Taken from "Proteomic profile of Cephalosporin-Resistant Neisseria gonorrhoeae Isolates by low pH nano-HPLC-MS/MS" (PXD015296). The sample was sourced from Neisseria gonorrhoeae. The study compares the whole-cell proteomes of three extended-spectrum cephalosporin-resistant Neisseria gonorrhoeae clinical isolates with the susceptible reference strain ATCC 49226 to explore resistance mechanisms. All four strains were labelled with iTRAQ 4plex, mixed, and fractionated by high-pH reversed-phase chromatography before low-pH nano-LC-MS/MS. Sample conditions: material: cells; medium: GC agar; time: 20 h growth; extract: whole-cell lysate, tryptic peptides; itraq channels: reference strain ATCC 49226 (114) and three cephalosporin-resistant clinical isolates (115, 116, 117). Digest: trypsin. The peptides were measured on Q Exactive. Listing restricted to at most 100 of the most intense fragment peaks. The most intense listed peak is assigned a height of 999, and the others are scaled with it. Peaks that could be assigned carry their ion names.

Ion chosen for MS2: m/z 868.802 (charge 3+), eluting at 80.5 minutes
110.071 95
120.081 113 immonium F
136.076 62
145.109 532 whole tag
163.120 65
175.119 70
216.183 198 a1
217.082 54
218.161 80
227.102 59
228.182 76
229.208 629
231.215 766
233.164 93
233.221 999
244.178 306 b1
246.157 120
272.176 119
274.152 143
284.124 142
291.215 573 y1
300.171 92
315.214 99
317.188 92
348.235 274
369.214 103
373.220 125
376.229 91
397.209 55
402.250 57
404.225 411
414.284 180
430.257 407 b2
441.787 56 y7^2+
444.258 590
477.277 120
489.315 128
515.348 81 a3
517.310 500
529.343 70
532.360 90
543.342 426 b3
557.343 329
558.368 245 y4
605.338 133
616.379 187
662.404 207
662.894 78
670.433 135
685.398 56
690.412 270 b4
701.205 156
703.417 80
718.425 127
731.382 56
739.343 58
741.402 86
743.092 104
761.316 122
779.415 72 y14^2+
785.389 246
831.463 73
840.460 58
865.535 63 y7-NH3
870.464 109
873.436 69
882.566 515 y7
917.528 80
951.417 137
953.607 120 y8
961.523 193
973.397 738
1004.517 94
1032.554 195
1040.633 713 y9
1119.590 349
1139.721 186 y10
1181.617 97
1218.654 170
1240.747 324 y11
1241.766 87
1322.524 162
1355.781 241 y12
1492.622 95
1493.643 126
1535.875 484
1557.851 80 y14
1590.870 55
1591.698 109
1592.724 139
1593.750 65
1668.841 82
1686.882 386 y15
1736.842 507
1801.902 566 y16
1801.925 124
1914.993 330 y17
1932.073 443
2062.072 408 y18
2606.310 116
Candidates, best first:
#1 (+144.10)-VWIFIN(+0.98)ESDDTVSAPARPAVK(+144.10) (confidence 0.60)
#2 (+144.10)-VWIFINESDDTVSAPARPAVK(+144.10) picked at isotope +1 (confidence 0.30)
Deamidation and a 13C precursor both add about 1 Da.
Taxon: Neisseria gonorrhoeae